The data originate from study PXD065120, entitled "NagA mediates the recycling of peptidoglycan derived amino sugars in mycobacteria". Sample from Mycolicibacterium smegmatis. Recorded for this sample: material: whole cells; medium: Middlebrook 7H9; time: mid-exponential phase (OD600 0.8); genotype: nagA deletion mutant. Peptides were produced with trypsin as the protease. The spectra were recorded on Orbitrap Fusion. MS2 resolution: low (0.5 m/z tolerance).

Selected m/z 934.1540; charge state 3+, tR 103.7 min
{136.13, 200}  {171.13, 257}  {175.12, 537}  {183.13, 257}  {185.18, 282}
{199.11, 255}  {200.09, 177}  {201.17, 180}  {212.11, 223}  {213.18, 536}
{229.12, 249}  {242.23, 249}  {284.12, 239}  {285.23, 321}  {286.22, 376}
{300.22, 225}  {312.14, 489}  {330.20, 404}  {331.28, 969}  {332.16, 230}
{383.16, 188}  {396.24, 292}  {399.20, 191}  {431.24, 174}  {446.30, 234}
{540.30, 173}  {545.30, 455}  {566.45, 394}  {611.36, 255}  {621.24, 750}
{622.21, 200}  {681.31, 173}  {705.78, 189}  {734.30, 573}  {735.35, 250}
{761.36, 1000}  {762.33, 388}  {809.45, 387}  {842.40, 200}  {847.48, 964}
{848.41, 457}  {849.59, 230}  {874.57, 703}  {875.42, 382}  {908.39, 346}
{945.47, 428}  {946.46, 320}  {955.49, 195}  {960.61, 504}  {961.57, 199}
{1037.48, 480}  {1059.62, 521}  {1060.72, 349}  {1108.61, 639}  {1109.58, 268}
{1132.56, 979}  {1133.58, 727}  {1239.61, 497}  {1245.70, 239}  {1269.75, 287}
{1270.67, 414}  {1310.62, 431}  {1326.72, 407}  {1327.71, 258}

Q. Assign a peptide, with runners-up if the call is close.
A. ARDYDIIIGDLQTGPLNAITDVDGVR 99%

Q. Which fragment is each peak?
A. 175.12 is y1, 331.28 is y3, 446.30 is y4, 545.30 is y5, 761.36 is y7, 874.57 is y8, 945.47 is y9, 1059.62 is y10, 1269.75 is y12, 1326.72 is y13, 621.24 is b5, 734.30 is b6, 847.48 is b7, 960.61 is b8, 1132.56 is b10, 1245.70 is b11, 955.49 is b18-NH3^2 or b18-H2O^2, 136.13 is imm(Y), 622.21 is b5+i, 735.35 is b6+i, 762.33 is y7+i, 848.41 is b7+i, 875.42 is y8+i, 946.46 is y9+i, 961.57 is b8+i, 1060.72 is y10+i, 1133.58 is b10+i, 1327.71 is y13+i

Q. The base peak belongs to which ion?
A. m/z 761.36 is labelled y7, which refers to the last 7 residues (TDVDGVR), charge 1+.

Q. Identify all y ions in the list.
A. y1, y3, y4, y5, y7, y8, y9, y10, y12 and y13.